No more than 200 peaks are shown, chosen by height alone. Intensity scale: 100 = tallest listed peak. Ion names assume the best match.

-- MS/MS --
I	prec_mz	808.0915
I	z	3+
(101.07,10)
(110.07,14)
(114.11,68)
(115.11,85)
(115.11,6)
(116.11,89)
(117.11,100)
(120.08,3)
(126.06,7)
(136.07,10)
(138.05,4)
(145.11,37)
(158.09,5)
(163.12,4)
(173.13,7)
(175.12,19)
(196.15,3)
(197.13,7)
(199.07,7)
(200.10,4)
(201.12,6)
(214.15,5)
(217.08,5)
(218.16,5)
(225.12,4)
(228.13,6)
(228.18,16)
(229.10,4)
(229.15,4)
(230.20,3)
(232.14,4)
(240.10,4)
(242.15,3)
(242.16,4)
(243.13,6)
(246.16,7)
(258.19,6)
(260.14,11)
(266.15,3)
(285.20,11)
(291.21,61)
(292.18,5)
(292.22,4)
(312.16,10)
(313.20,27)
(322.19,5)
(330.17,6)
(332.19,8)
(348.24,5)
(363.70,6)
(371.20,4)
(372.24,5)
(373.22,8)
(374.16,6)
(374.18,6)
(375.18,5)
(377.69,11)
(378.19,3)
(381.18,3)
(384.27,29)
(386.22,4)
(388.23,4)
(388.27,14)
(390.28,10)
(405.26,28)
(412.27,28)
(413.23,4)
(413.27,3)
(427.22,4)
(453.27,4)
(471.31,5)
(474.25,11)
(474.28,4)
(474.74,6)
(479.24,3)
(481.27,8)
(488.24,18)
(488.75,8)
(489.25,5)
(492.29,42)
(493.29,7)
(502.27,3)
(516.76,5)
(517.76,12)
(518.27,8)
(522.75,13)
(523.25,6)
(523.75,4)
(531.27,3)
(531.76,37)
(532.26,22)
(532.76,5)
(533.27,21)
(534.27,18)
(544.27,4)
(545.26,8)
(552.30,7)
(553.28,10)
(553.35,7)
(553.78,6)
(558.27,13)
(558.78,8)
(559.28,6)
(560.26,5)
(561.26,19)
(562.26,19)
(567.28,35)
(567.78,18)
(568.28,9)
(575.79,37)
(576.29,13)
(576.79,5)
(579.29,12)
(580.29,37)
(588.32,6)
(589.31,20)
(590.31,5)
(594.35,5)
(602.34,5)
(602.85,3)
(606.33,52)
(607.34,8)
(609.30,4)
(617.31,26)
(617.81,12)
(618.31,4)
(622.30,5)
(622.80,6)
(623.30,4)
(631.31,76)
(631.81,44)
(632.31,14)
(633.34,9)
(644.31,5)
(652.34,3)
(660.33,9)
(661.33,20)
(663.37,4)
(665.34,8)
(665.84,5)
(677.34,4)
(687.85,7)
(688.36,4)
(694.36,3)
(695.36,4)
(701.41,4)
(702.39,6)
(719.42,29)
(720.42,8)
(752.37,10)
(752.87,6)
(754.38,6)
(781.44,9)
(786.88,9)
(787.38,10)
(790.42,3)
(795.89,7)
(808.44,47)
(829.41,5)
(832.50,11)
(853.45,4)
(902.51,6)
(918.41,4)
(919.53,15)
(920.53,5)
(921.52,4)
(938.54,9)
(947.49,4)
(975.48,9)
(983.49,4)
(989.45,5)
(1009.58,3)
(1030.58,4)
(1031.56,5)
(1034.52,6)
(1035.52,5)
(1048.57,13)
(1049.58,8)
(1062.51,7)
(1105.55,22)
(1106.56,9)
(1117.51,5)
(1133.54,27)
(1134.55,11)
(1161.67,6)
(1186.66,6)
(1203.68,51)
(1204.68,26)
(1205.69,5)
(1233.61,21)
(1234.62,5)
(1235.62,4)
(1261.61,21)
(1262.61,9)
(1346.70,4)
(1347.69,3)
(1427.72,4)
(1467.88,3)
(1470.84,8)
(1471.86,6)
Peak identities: y(1) +K[iTRAQ4plex] 291.21 | y(2) +N 405.26 | y(3) +S 492.29 | y(4) +N 606.33 | y(5) +L 719.42 | y(6) +L 832.50 | y(7) +S 919.53 | y(8) +E 1048.57 | y(9) +I 1161.67 | b(1) +[iTRAQ4plex]-T 246.16 | b(7) 975.48 | b(7)++ 488.24 | b(8) +S 1062.51 | b(8)++ 531.76 | b(9) +A 1133.54 | b(9)++ 567.28 | b(10) +Q 1261.61 | b(10)++ 631.31 | b(11)++ +I 687.85 | b(12)++ +E 752.37 | b(13)++ +S 795.89 | y(2)-NH3 388.23 | y(3)-H2O 474.28 | y(4)-H2O 588.32 | y(4)-NH3 589.31 | y(5)-H2O 701.41 | y(5)-NH3 702.39 | y(7)-NH3 902.51 | y(8)-NH3 1031.56 | b(3)-NH3 545.26 | b(6)-H2O 829.41 | b(7)-H2O++ 479.24 | b(8)-H2O++ 522.75 | b(9)-H2O++ 558.27 | b(10)-H2O++ 622.30 | b(10)-NH3++ 622.80 | b(13)-H2O++ 786.88 | b(13)-NH3++ 787.38 | a(1) 218.16 | a(2) 378.19 | a(8) 1034.52 | a(9) 1105.55 | a(10) 1233.61 | SL-CO internal 173.13 | ES-H2O internal 199.07 | AQ internal 200.10 | SL internal 201.12 | QI-CO internal 214.15 | ES internal 217.08 | IE-H2O internal 225.12 | LN internal 228.13 | QI internal 242.15 | IE internal 243.13 | IES-H2O internal 312.16 | IES internal 330.17 | immonium Q 101.07 | intact tag 145.11 | reporter 114.11 | reporter 115.11 | reporter 115.11 | reporter 116.11 | reporter 117.11 | y(1) isotope 292.22 | b(7)++ isotope 488.75 | y(3) isotope 493.29 | b(8)-H2O++ isotope 523.25 | b(8)-H2O++ 2nd isotope 523.75 | b(8)++ isotope 532.26 | b(8)++ 2nd isotope 532.76 | b(9)-H2O++ isotope 558.78 | b(9)-H2O++ 2nd isotope 559.28 | b(9)++ isotope 567.78 | b(9)++ 2nd isotope 568.28 | y(4)-NH3 isotope 590.31 | y(4) isotope 607.34 | b(10)-NH3++ isotope 623.30 | b(10)++ isotope 631.81 | b(10)++ 2nd isotope 632.31 | b(11)++ isotope 688.36 | y(5) isotope 720.42 | b(12)++ isotope 752.87 | y(7) isotope 920.53 | a(8) isotope 1035.52 | y(8) isotope 1049.58 | a(9) isotope 1106.56 | b(9) isotope 1134.55 | a(10) isotope 1234.62 | a(10) 2nd isotope 1235.62 | b(10) isotope 1262.61
Assignment: [iTRAQ4plex]-TC[Carbamidomethyl]RPSTQSAQIESLLNSNK[iTRAQ4plex]
ID confidence: very high
PTMs: an iTRAQ 4-plex tag on the N-terminus, carbamidomethylation on C2 and an iTRAQ 4-plex tag on K19
Chemical formula: C94[13C]6H172N30[15N]2O35S
Measured neutral mass: 2421.253 Da

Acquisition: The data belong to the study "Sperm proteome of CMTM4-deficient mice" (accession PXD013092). The sample was sourced from Mus musculus. Recorded for this sample: material: sperm; itraq mix: Cmtm4 knockout and wild type. Peptides were produced with trypsin as the protease. The mass spectrometer was Q Exactive.